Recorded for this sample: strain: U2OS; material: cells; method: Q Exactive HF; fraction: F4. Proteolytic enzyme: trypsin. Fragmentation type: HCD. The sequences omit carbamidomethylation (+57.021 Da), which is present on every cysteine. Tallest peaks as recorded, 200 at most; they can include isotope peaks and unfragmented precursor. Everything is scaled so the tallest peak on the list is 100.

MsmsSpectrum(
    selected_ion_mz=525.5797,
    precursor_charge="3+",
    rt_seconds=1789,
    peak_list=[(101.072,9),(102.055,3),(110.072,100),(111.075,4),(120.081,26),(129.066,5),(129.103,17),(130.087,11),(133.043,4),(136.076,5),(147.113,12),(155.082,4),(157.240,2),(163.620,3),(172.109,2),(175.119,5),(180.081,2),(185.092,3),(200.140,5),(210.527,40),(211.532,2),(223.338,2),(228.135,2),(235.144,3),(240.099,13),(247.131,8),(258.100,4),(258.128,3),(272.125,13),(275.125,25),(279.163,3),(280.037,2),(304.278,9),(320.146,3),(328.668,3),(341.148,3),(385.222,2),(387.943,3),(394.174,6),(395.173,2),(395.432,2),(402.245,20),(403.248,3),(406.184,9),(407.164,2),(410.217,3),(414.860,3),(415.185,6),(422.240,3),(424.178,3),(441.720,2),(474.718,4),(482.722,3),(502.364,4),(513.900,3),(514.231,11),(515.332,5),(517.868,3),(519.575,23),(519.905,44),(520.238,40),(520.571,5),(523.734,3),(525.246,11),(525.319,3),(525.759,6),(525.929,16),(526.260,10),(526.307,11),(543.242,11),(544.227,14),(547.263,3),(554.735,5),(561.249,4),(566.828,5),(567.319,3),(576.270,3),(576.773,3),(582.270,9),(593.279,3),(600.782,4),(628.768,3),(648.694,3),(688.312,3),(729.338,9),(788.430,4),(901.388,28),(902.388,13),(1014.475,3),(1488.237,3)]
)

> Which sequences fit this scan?
QASHHIGDFCFQK (99%)

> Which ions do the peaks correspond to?
101.072 a1, 110.072 Imm-H, 111.075 Imm-H iso1, 120.081 Imm-F, 129.103 y1-H2O, 130.087 y1-NH3, 133.043 Imm-C(cam), 147.113 y1, 172.109 a2, 247.131 internal HH-CO, 272.125 b5-H2O++, 275.125 internal HH, 328.668 b6-H2O++, 406.184 b4-H2O, 407.164 b4-NH3, 415.185 b8-NH3++, 422.240 y3, 519.575 p-H2O+++, 519.905 p-NH3+++, 520.238 p-NH3+++ iso1, 520.571 p-NH3+++ iso2, 543.242 b5-H2O, 544.227 b5-NH3, 561.249 b5, 576.270 y9++, 576.773 y9++ iso1, 582.270 y4, 688.312 y11++, 729.338 y5, 901.388 y7, 902.388 y7 iso1, 1014.475 y8

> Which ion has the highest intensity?
m/z 110.072 corresponds to Imm-H, i.e. the immonium ion of histidine.

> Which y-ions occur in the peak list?
y1, y3, y4, y5, y7, y8, y9 and y11.

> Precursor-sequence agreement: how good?
The m/z should be 525.5771 in theory, so the error is +4.9 ppm.